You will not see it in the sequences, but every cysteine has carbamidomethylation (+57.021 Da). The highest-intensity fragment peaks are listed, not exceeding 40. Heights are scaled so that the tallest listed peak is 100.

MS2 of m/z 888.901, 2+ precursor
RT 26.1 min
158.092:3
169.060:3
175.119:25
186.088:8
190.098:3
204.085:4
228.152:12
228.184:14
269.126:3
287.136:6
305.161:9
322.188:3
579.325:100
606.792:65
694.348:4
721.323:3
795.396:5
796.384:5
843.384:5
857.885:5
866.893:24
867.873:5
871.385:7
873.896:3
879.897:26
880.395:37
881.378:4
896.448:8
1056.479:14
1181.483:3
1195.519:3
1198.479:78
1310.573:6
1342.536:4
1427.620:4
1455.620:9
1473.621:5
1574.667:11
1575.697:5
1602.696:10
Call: GQTYDRCTTDGSLFR [99%]
Formula: C73H113N23O27S | Calculated mass: 1775.7897 Da | Explained intensity: 78% | Bonds covered: 11 of 14 | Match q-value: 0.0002 | Residues whose order the peaks leave open: G1-Q2, Y4-D5, G11-S12
Peak identities: y1 at 175.119; y2 at 322.188; y5 at 579.325; y6 at 694.348; y7 at 795.396; y8 at 896.448; y9 at 1056.479; y10++ at 606.792; b2 at 186.088; b3 at 287.136; b6 at 721.323; b10 at 1198.479; b12 at 1342.536; b13 at 1455.620; b14 at 1602.696; y2-NH3 at 305.161; y11-NH3 at 1310.573; b2-NH3 at 169.060; b3-H2O at 269.126; a2 at 158.092; a13 at 1427.620; p-H2O++ at 879.897; p-NH3++ at 880.395

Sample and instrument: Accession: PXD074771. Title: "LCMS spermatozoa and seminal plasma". organism=Equus caballus. Sample details: material: spermatozoa (semen pellet). Digest: trypsin. The instrument was Q Exactive HF, and the fragmentation method was HCD.